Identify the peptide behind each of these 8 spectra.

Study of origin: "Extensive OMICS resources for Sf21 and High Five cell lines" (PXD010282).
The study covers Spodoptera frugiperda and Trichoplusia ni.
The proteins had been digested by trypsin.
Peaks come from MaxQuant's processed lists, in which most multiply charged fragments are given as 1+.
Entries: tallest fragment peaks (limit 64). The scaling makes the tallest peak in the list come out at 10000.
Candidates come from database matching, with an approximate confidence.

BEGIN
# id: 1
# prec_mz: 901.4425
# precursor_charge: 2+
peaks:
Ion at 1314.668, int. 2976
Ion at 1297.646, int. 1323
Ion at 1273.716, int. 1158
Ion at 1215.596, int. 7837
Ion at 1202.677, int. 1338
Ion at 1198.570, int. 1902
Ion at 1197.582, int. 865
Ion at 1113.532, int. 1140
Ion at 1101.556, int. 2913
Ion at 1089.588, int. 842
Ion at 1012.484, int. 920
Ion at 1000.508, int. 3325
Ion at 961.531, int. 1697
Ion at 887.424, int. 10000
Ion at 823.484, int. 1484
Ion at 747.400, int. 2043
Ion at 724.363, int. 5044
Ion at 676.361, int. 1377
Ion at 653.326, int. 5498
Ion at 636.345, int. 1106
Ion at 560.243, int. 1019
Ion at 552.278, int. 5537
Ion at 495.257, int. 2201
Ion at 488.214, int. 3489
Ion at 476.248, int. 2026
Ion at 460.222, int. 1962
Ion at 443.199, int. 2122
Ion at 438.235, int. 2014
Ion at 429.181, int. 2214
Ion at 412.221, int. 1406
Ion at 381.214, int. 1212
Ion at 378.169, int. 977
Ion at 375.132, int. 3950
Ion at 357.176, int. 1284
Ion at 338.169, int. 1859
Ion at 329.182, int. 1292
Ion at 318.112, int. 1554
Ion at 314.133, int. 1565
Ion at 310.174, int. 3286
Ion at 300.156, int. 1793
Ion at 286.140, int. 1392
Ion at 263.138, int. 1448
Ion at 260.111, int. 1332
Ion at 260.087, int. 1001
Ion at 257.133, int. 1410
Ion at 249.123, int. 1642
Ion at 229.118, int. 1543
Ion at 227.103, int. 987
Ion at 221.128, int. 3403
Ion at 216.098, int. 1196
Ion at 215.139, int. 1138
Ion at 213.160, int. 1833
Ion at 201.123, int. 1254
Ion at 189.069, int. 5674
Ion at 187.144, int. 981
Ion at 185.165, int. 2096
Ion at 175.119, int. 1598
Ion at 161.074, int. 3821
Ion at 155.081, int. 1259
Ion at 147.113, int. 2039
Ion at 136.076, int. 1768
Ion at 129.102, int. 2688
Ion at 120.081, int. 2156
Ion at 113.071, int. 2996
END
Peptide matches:
1. GMADLVNTIYATGGGAYK [99%]
Theoretical neutral mass: 1800.8716 Da
Peak labels: y1-H2O (129.10), immonium Y (136.08), y1 (147.11), a2 (161.07), internal LV-CO (185.17), internal TI-CO (187.14), b2 (189.07), internal DL-CO (201.12), internal LV (213.16), internal TI (215.14), internal NT (216.10), internal DL (229.12), internal ADL (300.16), y2 (310.17), internal MAD (318.11), internal NTI (329.18), b4 (375.13), y3 (381.21), y4 (438.24), a5 (460.22), b5 (488.21), y5 (495.26), y6 (552.28), y7 (653.33), y8 (724.36), y9 (887.42), y10 (1000.51), y11 (1101.56), y12-H2O (1197.58), y12-NH3 (1198.57), y12 (1215.60), y13-NH3 (1297.65), y13 (1314.67)

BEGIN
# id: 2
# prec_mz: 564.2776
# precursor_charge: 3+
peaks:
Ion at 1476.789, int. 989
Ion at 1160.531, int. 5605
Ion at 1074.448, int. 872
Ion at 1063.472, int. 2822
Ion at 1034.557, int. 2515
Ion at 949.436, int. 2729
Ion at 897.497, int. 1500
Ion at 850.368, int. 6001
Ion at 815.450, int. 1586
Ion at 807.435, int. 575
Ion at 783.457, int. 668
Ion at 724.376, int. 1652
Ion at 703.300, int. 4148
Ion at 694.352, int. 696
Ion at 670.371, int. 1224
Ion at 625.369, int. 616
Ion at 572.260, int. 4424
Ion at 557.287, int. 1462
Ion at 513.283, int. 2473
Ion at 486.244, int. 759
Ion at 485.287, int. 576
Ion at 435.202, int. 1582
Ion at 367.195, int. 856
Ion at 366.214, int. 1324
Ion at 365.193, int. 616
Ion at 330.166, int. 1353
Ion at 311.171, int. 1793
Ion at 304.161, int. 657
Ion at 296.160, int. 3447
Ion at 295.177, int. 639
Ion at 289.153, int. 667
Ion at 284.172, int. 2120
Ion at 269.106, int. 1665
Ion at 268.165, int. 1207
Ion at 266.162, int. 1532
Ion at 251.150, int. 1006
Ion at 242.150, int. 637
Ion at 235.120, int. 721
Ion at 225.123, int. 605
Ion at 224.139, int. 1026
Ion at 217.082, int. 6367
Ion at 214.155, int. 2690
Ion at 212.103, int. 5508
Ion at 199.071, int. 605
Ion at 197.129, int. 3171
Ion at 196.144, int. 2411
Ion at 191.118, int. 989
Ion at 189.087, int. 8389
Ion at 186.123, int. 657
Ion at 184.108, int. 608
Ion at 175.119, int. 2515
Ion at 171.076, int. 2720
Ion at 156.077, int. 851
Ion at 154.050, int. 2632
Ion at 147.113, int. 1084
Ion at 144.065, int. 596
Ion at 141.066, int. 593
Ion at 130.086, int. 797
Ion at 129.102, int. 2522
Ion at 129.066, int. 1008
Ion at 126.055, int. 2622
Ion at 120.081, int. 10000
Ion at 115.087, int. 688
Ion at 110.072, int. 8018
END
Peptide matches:
1. QLAAFPNVFMHMER [99%]
Theoretical neutral mass: 1689.8120 Da
Peak labels: immonium H (110.07), immonium F (120.08), y1 (175.12), internal PN-CO (184.11), internal PN (212.10), a2 (214.16), b2-H2O (224.14), b2-NH3 (225.12), b2 (242.15), internal MH (269.11), b3-H2O (295.18), b3-NH3 (296.16), y2 (304.16), internal PNV (311.17), b4-H2O (366.21), b4-NH3 (367.20), y3 (435.20), b5-H2O (513.28), y4 (572.26), y5 (703.30), b7-H2O (724.38), y6 (850.37), y7 (949.44), y8 (1063.47), y9 (1160.53)

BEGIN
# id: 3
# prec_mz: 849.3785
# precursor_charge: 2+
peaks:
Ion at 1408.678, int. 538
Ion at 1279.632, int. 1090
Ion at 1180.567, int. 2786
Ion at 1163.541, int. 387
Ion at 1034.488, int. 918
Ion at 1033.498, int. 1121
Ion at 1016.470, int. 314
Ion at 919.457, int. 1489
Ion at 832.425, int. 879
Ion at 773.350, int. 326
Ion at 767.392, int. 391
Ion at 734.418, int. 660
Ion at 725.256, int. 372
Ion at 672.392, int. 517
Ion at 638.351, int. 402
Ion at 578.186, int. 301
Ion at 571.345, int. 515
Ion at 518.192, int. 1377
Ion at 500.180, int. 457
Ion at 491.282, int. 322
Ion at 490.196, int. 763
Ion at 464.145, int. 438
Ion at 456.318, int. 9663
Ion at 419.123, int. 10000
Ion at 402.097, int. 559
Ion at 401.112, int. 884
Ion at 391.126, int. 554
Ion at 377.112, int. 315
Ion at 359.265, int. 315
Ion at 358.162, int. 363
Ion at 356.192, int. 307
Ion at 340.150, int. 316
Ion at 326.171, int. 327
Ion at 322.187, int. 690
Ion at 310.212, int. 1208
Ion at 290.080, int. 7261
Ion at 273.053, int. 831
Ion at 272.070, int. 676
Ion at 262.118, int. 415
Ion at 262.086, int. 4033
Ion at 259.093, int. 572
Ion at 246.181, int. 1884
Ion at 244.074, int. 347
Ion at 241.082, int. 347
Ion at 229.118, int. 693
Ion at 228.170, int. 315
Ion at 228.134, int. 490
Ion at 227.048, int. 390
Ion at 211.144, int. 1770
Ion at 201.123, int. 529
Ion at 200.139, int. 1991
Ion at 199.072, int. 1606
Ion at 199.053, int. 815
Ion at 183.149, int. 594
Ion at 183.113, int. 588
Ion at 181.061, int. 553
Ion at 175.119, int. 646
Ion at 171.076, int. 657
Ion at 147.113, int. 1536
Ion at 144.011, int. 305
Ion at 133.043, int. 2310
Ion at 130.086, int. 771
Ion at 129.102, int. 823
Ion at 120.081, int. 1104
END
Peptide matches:
1. C(+57.02)EEVFNSC(+57.02)TDPLVK [99%]
Theoretical neutral mass: 1696.7437 Da
Peak labels: immonium F (120.08), y1-H2O (129.10), y1-NH3 (130.09), a1 (133.04), y1 (147.11), internal PL-CO (183.15), internal EV-CO (201.12), internal PL (211.14), y2-H2O (228.17), internal EV (229.12), internal EE-H2O (241.08), y2 (246.18), internal EE (259.09), a2 (262.09), internal FN (262.12), b2-H2O (272.07), b2 (290.08), internal PLV (310.21), internal DPL (326.17), internal EEV-H2O (340.15), internal EEV (358.16), y3 (359.27), internal C(+57.02)TD (377.11), a3 (391.13), b3-H2O (401.11), b3 (419.12), y4 (456.32), internal SC(+57.02)TD (464.15), a4 (490.20), b4-H2O (500.18), b4 (518.19), y5 (571.35), y6 (672.39), y7 (832.43), y8 (919.46), y9-NH3 (1016.47), y9 (1033.50), y10-NH3 (1163.54), y10 (1180.57), y11 (1279.63), y12 (1408.68)

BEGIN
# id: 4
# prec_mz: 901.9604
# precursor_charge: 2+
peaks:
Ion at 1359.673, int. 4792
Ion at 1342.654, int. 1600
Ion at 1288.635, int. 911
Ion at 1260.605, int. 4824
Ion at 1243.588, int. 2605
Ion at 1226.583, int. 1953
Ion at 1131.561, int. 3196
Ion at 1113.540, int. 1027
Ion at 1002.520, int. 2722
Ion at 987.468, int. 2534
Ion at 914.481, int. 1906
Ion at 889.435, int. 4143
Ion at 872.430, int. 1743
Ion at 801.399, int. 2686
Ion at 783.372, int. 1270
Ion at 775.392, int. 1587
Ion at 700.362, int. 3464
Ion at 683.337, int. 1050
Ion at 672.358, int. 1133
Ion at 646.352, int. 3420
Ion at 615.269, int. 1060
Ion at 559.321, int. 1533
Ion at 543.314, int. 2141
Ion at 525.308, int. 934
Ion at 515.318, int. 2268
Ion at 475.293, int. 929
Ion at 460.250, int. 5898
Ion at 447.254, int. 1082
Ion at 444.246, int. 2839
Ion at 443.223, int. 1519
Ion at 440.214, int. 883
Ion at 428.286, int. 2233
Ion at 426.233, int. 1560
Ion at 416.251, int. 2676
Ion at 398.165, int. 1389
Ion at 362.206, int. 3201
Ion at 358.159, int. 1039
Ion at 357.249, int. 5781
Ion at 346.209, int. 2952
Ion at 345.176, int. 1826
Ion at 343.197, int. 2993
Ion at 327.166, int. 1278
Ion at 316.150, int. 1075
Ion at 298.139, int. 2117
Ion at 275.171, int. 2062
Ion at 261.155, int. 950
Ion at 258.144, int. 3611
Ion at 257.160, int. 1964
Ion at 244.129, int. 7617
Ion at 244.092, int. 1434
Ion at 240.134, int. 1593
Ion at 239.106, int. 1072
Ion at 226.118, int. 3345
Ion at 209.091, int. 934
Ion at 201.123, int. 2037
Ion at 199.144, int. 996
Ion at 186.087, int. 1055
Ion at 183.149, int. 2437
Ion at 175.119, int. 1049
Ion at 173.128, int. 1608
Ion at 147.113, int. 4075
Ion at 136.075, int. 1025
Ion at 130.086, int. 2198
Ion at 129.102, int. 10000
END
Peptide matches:
1. KDTVVEEINESVNAQK [99%]
Theoretical neutral mass: 1801.9058 Da
Peak labels: y1-H2O (129.10), y1-NH3 (130.09), y1 (147.11), internal TV-CO (173.13), internal NA (186.09), internal VV (199.14), internal TV (201.12), b2-H2O (226.12), internal NE (244.09), b2 (244.13), y2-H2O (257.16), y2-NH3 (258.14), y2 (275.17), internal DTV-H2O (298.14), internal DTV (316.15), b3-H2O (327.17), b3 (345.18), y3 (346.21), internal VEE (358.16), a4 (416.25), b4-H2O (426.23), y4-NH3 (443.22), b4 (444.25), y4 (460.25), a5 (515.32), b5-H2O (525.31), b5 (543.31), y5 (559.32), y6 (646.35), b6 (672.36), y7 (775.39), b7 (801.40), y8 (889.44), b8 (914.48), y9 (1002.52), y10 (1131.56), b11-H2O (1226.58), y11-NH3 (1243.59), y11 (1260.61), y12-NH3 (1342.65), y12 (1359.67)

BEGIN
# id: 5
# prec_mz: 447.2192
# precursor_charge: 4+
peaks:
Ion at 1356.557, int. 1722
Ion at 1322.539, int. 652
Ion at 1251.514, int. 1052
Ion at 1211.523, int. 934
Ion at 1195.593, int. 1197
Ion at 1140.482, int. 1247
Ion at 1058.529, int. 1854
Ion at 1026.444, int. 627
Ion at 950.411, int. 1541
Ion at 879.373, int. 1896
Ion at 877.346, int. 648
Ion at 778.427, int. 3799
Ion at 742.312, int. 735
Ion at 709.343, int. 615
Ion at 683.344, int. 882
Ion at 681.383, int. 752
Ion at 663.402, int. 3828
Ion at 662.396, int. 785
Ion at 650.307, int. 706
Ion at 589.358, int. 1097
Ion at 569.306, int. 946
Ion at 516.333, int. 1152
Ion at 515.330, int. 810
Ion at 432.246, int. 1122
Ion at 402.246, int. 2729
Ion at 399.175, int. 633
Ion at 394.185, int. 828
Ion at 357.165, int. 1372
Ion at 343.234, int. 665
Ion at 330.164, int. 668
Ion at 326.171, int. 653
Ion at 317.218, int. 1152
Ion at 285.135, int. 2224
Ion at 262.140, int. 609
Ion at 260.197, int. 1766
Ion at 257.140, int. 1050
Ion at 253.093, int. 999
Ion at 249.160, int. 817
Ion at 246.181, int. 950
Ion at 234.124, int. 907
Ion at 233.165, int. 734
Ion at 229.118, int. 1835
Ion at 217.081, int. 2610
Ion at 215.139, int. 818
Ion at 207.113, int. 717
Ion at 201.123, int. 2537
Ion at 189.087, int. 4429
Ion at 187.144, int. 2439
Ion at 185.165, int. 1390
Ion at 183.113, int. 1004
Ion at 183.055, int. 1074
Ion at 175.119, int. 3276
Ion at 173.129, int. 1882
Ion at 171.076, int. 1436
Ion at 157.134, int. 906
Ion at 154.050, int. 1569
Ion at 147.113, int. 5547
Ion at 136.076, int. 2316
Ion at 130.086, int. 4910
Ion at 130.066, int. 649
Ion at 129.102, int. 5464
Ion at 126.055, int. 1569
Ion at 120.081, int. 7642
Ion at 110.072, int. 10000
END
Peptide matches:
1. LSENFHFDLNHDAVK [99%]
Theoretical neutral mass: 1784.8482 Da
Peak labels: immonium H (110.07), immonium F (120.08), y1-H2O (129.10), y1-NH3 (130.09), y1 (147.11), a2 (173.13), b2-H2O (183.11), b2 (201.12), y2 (246.18), y3 (317.22), b3 (330.16), internal NFH (399.18), y4 (432.25), y5 (569.31), y6 (683.34), y7-H2O (778.43), y9 (1058.53), y10 (1195.59)

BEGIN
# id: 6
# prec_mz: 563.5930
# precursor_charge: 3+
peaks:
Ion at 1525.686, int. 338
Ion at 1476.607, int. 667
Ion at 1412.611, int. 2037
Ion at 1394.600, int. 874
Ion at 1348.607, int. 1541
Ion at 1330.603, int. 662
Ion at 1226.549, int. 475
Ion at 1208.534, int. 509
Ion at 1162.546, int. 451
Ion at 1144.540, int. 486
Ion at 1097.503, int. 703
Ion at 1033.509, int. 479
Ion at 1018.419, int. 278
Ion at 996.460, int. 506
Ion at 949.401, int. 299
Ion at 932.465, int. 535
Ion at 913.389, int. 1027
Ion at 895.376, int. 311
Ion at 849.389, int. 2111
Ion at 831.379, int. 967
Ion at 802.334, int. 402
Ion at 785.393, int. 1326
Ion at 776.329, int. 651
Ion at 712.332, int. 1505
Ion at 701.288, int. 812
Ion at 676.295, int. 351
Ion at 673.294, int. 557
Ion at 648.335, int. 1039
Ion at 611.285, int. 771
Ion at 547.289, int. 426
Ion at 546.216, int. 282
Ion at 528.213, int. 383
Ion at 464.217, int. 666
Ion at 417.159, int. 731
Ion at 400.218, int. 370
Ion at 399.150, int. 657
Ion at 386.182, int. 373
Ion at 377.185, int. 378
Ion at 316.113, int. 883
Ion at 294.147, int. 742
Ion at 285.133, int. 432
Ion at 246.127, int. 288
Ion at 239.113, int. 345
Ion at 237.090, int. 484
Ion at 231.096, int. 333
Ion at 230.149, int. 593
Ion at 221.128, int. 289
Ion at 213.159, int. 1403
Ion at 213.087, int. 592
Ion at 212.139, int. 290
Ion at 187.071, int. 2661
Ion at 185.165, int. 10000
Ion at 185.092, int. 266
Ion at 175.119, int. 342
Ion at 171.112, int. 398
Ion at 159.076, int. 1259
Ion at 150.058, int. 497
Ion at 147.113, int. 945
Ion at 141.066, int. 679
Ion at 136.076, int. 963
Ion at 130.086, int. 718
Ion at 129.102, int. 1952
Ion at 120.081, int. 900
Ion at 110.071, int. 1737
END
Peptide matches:
1. VIGEETFHTFSM(+15.99)M(+15.99)K [90%]
Theoretical neutral mass: 1687.7586 Da
Peak labels: immonium H (110.07), immonium F (120.08), y1-H2O (129.10), y1-NH3 (130.09), y1 (147.11), a2 (185.17), b2 (213.16), y2-CH4SO (230.15), y2 (294.15), internal GEE (316.11), y3-CH4SO (377.19), internal TFH (386.18), internal GEET (417.16), y4-CH4SO (464.22), y4 (528.21), y5-CH4SO (611.29), y11-H2O^2 (701.29), y6-CH4SO (712.33), y6 (776.33), y7-CH4SO (849.39), y7-H2O (895.38), y7 (913.39), y8-CH4SO (996.46), y9-CH4SO (1097.50), y10-CH4SO (1226.55), y12-CH4SO (1412.61), y12 (1476.61), y13-CH4SO (1525.69)

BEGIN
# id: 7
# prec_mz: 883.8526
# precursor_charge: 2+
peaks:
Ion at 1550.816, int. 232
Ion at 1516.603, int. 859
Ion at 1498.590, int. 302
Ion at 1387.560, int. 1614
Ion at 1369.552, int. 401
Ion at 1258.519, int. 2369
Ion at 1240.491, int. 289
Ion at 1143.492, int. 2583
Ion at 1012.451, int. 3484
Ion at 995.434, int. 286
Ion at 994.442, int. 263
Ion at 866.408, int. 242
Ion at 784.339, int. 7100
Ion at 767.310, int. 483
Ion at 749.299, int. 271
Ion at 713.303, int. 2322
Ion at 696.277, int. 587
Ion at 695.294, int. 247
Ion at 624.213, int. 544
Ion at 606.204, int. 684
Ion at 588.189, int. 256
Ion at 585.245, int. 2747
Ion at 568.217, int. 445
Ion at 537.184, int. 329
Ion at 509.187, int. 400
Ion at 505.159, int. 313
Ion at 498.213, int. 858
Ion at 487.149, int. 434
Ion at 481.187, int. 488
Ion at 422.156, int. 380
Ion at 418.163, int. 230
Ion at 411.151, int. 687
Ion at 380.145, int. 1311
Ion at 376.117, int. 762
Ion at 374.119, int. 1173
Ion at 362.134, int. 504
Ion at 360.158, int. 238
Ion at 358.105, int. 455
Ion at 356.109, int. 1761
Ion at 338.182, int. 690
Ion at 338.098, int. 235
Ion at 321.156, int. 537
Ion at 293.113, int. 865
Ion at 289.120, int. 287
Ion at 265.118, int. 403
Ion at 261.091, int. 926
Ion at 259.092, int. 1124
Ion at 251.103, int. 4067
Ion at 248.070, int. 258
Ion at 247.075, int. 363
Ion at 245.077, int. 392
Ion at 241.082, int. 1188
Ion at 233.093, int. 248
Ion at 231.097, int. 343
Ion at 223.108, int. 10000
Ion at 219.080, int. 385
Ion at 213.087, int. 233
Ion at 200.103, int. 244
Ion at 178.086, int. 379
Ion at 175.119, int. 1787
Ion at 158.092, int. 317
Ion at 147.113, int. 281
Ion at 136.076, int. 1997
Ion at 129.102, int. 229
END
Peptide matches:
1. SYEEDMEVAQSC(+57.02)YR [99%]
Theoretical neutral mass: 1765.6924 Da
Peak labels: immonium Y (136.08), y1-NH3 (158.09), y1 (175.12), internal AQ (200.10), internal DM-CO (219.08), a2 (223.11), internal EE-CO (231.10), b2-H2O (233.09), internal EE-H2O (241.08), internal ED (245.08), internal DM (247.08), internal SC(+57.02) (248.07), b2 (251.10), internal EE (259.09), internal ME (261.09), internal YE-CO (265.12), internal YE (293.11), y2-NH3 (321.16), y2 (338.18), internal EED-H2O (356.11), internal EDM-H2O (358.11), internal MEV (360.16), b3-H2O (362.13), internal EED (374.12), internal EDM (376.12), b3 (380.15), internal YEE (422.16), y3-NH3 (481.19), y3 (498.21), internal EEDM (505.16), b4 (509.19), internal YEED (537.18), y4-NH3 (568.22), y4 (585.25), b5-H2O (606.20), b5 (624.21), y5-H2O (695.29), y5-NH3 (696.28), y5 (713.30), y6-NH3 (767.31), y6 (784.34), y8-H2O (994.44), y8 (1012.45), y9 (1143.49), y10 (1258.52), y11-H2O (1369.55), y11 (1387.56), y12-H2O (1498.59), y12 (1516.60)

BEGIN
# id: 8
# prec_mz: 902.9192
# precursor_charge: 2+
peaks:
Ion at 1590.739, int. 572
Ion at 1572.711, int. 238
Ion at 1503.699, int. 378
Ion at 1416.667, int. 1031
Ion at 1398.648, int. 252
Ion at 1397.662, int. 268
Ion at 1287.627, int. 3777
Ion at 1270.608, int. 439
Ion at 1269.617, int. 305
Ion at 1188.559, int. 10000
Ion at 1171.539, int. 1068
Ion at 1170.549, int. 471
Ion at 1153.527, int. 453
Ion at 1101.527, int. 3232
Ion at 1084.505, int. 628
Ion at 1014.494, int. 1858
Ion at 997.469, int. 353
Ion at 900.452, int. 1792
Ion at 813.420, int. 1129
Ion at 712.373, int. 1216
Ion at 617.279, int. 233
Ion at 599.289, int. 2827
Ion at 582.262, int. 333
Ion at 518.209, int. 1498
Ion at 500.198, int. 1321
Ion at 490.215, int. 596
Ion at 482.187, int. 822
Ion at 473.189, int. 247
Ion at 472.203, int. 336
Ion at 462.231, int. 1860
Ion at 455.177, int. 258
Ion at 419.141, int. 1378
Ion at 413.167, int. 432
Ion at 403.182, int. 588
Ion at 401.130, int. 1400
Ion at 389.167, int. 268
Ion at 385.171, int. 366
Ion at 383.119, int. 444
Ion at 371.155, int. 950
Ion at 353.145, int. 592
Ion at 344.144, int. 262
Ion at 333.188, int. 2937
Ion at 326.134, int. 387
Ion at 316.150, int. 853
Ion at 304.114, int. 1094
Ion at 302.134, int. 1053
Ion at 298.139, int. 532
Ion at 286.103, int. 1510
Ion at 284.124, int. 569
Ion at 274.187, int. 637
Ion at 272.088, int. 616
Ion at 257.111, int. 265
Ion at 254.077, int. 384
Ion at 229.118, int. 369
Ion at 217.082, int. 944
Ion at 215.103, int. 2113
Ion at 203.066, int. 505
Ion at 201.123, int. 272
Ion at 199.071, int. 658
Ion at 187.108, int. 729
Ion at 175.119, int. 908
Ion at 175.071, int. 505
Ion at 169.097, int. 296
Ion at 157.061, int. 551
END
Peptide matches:
1. VDSSEVSSNSTLHEGTR [99%]
Theoretical neutral mass: 1803.8235 Da
Peak labels: internal SS-H2O (157.06), internal SS (175.07), y1 (175.12), a2 (187.11), internal SE-H2O (199.07), internal EV-CO (201.12), internal DS (203.07), b2 (215.10), internal SE (217.08), internal EV (229.12), b3-H2O (284.12), internal SSE-H2O (286.10), internal SEV-H2O (298.14), b3 (302.13), internal SSE (304.11), internal SEV (316.15), y3 (333.19), b4-H2O (371.16), b4 (389.17), internal SSEV (403.18), internal DSSE (419.14), y4 (462.23), a5 (490.22), b5-H2O (500.20), b5 (518.21), y5-NH3 (582.26), y5 (599.29), b6 (617.28), y6 (712.37), y7 (813.42), y8 (900.45), y9-NH3 (997.47), y9 (1014.49), y10-NH3 (1084.51), y10 (1101.53), y11-H2O (1170.55), y11-NH3 (1171.54), y11 (1188.56), y12-H2O (1269.62), y12-NH3 (1270.61), y12 (1287.63), y13-H2O (1398.65), y13 (1416.67), y14 (1503.70), y15-H2O (1572.71), y15 (1590.74)